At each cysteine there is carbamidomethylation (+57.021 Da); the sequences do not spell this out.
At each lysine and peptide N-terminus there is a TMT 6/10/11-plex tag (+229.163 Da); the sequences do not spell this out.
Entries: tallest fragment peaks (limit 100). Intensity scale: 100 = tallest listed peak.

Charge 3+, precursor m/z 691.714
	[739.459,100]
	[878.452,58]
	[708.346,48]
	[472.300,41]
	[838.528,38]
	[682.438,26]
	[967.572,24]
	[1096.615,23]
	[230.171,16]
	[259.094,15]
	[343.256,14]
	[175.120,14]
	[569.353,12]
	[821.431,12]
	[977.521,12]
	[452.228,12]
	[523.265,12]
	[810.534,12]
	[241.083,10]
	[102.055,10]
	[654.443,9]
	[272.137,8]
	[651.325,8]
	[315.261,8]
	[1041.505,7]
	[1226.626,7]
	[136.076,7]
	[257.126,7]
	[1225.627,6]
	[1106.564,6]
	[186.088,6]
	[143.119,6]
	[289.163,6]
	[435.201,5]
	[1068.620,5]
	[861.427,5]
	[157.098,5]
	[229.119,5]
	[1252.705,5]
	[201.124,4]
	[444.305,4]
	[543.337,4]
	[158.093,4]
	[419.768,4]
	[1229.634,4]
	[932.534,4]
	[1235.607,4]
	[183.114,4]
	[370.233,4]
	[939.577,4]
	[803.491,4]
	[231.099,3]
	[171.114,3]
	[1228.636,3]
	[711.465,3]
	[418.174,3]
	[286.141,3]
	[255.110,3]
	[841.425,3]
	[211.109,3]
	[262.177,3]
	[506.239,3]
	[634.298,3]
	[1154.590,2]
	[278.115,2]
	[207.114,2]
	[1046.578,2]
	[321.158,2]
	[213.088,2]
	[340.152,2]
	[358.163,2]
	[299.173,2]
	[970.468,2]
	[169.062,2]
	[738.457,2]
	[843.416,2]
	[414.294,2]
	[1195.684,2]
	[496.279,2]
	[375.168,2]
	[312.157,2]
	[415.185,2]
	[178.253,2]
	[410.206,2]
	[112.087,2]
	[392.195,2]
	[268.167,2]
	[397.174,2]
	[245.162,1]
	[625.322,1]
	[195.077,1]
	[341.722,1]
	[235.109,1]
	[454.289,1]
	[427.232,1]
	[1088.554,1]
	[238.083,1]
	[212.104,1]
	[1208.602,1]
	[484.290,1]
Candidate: IEPLGVEEVGLGQAYNR [99%]
Modifications: only the fixed ones
Formula: C89[13C]4H150N23[15N]O29
Intensity explained: 87%
Organism: Desulfitobacterium hafniense
Measured neutral mass: 2072.120 Da
Marked peaks: y1 = 175.12 | y2 = 289.16 | y3 = 452.23 | y4 = 523.27 | y5 = 651.33 | y6 = 708.35 | y7 = 821.43 | y8 = 878.45 | y9 = 977.52 | y10 = 1106.56 | y11 = 1235.61 | b1 = 343.26 | b2 = 472.30 | b3 = 569.35 | b4 = 682.44 | b5 = 739.46 | b6 = 838.53 | b7 = 967.57 | b8 = 1096.62 | b9 = 1195.68 | b10 = 1252.71 | y1-NH3 = 158.09 | y2-NH3 = 272.14 | y3-NH3 = 435.20 | y4-NH3 = 506.24 | y5-NH3 = 634.30 | y8-NH3 = 861.43 | y10-H2O = 1088.55 | b2-H2O = 454.29 | a1 = 315.26 | a2 = 444.31 | a4 = 654.44 | a5 = 711.47 | a6 = 810.53 | a7 = 939.58 | a8 = 1068.62 | int LG-CO = 143.12 | int GV = 157.10 | int LG = 171.11 | int GQ = 186.09 | int VE-CO = 201.12 | int AY-CO = 207.11 | int VE-H2O = 211.11 | int VE = 229.12 | int EE-CO = 231.10 | int AY = 235.11 | int EE-H2O = 241.08 | int GQA = 257.13 | int EE = 259.09 | int PLG = 268.17 | int YN = 278.12 | int GVE = 286.14 | int LGQ = 299.17 | int VEE-H2O = 340.15 | int VEE = 358.16 | int GVEE = 415.19 | int PLGVE = 496.28 | int PLGVEE = 625.32 | imm. E = 102.06 | imm. R-NH3 = 112.09 | imm. Y = 136.08 | cleaved tag = 230.17

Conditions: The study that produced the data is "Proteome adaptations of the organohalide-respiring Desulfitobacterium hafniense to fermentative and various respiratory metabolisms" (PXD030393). Organism: Desulfitobacterium hafniense DCB-2. For digestion, trypsin was used. Acquisition details: instrument Orbitrap Fusion Lumos, fragmentation HCD.